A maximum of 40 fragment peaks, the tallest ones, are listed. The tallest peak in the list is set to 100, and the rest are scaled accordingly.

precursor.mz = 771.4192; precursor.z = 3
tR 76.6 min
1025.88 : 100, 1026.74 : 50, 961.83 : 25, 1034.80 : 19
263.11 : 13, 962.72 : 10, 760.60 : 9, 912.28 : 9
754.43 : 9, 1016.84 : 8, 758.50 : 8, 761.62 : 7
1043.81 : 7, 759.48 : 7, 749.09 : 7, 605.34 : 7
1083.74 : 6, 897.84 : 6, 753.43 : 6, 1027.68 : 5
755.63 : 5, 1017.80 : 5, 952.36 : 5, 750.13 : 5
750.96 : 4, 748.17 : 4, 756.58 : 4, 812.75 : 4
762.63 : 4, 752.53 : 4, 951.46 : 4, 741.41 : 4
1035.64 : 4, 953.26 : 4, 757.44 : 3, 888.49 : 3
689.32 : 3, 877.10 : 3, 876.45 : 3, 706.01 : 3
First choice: ADLLIKPDGTITWGAAQAVQPF 90%
Modifications: none
Chemical formula: C107H166N26O31
Calculated monoisotopic mass: 2311.2212 Da
Intensity explained: 43%
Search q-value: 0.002
Observed mass: 2311.236 Da
Peptide ends: one end was not made by the enzyme
Residues the ladder does not order: A1-W13, P21-F22
Assigned peaks:
| m/z | ion |
|---|---|
| 1025.88 | b20++ |
| 961.83 | b19++ |
| 263.11 | y2 |
| 760.60 | y7 |
| 912.28 | b18++ |
| 741.41 | b14++ |
| 888.49 | y9 |
| 689.32 | y6 |
| 876.45 | b17++ |

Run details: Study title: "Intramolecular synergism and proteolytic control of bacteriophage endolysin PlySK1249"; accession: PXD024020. The study's record names Streptococcus agalactiae FSL S3-026 and Streptococcus dysgalactiae subsp. equisimilis SK1249. The proteins were cleaved with trypsin. Fragment m/z values are accurate only to about 0.5.